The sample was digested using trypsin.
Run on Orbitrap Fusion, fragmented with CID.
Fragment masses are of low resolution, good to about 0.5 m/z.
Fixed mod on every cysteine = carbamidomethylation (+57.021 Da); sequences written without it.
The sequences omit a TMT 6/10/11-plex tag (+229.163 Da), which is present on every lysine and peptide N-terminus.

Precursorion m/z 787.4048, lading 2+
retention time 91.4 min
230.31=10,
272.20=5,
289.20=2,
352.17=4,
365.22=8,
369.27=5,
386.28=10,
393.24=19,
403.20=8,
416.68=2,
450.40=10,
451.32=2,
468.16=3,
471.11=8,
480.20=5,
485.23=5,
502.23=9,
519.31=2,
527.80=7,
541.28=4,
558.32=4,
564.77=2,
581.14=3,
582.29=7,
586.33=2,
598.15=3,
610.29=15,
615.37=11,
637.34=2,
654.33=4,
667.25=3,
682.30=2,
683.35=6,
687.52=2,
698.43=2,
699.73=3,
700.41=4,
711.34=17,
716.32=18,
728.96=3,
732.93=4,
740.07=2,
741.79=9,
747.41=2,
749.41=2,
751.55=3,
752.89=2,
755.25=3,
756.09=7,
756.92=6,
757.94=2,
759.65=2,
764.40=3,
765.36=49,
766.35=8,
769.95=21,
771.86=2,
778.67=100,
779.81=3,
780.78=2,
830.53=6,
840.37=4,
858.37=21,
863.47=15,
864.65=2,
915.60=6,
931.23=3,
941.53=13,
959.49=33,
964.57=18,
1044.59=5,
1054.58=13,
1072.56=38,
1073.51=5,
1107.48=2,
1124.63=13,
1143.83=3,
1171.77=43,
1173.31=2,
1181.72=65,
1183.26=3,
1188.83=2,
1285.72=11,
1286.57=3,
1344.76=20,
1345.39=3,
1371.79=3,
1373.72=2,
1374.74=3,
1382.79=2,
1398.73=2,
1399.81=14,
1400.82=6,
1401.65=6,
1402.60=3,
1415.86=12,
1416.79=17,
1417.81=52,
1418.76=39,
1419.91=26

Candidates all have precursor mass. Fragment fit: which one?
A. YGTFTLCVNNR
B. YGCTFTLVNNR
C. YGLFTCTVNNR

Which one? B, YGCTFTLVNNR.

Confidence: very high, 99%
Annotation: y2-NH3 at 272.20 | y2 at 289.20 | a1 at 365.22 | y3-NH3 at 386.28 | b1 at 393.24 | y3 at 403.20 | b2 at 450.40 | b2 isotope at 451.32 | y4-NH3 at 485.23 | y4 at 502.23 | a3 at 582.29 | b3 at 610.29 | y5 at 615.37 | a4 at 683.35 | y6-H2O at 698.43 | b4 at 711.34 | y6 at 716.32 | precursor-H2O 2+ at 778.67 | b5-H2O at 840.37 | b5 at 858.37 | y7 at 863.47 | y7 isotope at 864.65 | b6-H2O at 941.53 | b6 at 959.49 | y8 at 964.57 | a7 at 1044.59 | b7-H2O at 1054.58 | b7 at 1072.56 | b7 isotope at 1073.51 | y9 at 1124.63 | b8 at 1171.77 | y10 at 1181.72 | b9 at 1285.72 | b9 isotope at 1286.57 | b10-NH3 at 1382.79 | b10 at 1399.81 | b10 isotope at 1400.82